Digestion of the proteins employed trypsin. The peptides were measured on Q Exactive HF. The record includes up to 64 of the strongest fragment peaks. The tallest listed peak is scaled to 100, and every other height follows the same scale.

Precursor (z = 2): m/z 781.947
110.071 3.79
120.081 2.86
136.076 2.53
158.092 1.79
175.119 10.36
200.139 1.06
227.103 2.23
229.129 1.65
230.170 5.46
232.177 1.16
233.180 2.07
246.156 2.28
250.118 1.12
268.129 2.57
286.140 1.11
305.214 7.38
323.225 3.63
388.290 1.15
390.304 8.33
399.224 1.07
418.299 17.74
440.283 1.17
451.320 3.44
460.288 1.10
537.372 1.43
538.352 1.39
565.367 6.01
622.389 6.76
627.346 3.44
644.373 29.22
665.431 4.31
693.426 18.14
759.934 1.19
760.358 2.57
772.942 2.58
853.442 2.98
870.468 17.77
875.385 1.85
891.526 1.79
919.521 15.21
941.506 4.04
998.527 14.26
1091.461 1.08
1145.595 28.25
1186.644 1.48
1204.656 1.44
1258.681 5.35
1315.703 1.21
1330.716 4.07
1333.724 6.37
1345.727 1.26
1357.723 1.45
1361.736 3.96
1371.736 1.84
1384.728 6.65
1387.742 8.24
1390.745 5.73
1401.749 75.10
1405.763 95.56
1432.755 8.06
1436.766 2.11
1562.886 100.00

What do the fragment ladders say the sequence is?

The precursor is at m/z 781.947, its charge is 2+, and its neutral mass is 1561.879 Da.

y series | from C-terminus | start H2O + H+ (19.018):
y1 175.119: +156.101 = R
y2 246.156: +71.037 = A
y4 460.288: +214.132 = a gap that may be L/I + T (this step gives no order)
y6 644.373: +184.085 = a gap that may be P + S (this step gives no order)
y8 870.468: +226.095 = a gap that may be E + P (this step gives no order)
y9 941.506: +71.038 = A
y10 998.527: +57.021 = G
y11 1145.595: +147.068 = F
Gap from the last y ion to MH+: 417.29 = L/I with the terminal +304.21

b-ion ladder, read starting at the N-terminus, from a single proton (1.007):
b1 418.299: +417.292 = L/I with the terminal +304.21
b2 565.367: +147.068 = F
b3 622.389: +57.022 = G
b4 693.426: +71.037 = A
b6 919.521: +226.095 = a gap that may be E + P (this step gives no order)
b? 1204.656: +285.135 = a gap that may be E + R, or V + W (this step gives no order)
Between the last b ion and the whole peptide (MH+ - H2O): 340.22 = residues left unassigned

b 1204.656 plus y 460.288 differs from the neutral mass plus two protons by 101.05 = T
b 1204.656 plus y 246.156 differs from the neutral mass plus two protons by 113.08 = L/I

Result: [+304.2071]-LFGA[226.095][184.085]TLAR, incomplete where a mass is shown. I and L are not distinguished.

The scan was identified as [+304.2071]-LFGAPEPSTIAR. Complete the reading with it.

226.095: PE, 226.095 by calculation
184.085: PS, 184.085 by calculation
Calculated mass 1561.879 Da; observed 1561.879 Da.

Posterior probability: 0.99
Marked peaks:
y1 175.119
y2 246.156
y4 460.288
y6 644.373
y8 870.468
y9 941.506
y10 998.527
y11 1145.595
b1 418.299
b2 565.367
b3 622.389
b4 693.426
b6 919.521
b9 1204.656
y1-17 158.092
y2-17 229.129
y6-17 627.346
y8-17 853.442
b9-18 1186.644
a1 390.304
a2 537.372
a4 665.431
a6 891.526
precursor-18^2 772.942
precursor 1562.886
internal PST-18 268.129
internal PST 286.140
internal PSTI 399.224
imm F 120.081
tag ion 305.214